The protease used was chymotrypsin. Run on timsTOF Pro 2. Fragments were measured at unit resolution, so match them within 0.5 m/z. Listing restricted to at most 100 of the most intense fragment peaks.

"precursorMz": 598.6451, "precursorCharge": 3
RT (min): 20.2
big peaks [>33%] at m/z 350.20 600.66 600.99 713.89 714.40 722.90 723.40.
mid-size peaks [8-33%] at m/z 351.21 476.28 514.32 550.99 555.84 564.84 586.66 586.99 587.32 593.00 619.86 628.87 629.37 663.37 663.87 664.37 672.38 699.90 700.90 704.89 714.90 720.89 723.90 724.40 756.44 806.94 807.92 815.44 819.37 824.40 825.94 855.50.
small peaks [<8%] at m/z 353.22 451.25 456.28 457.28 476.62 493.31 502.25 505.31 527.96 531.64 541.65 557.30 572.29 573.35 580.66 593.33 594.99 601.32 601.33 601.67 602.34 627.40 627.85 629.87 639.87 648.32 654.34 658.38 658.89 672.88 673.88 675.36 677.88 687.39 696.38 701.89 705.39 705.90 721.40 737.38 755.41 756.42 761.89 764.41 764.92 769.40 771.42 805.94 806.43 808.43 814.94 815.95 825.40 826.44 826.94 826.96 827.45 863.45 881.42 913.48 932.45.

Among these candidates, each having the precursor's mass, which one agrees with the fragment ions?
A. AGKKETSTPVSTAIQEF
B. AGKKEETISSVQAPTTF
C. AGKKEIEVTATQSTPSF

Pick C, AGKKEIEVTATQSTPSF. Matched fragment ions of the b and y series: 6 for A, 7 for B and 13 for C.

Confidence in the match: near certain
Fragment ions: 350.20 y_3 | 351.21 y_3 M+1 | 451.25 y_4 | 514.32 b_5 or b_10^2 | 564.84 b_11^2 | 593.00 p-18^3 | 627.40 b_6 | 628.87 b_12^2 | 672.38 b_13^2 | 713.89 b_14-18^2 | 722.90 b_14^2 | 756.44 b_7 | 855.50 b_8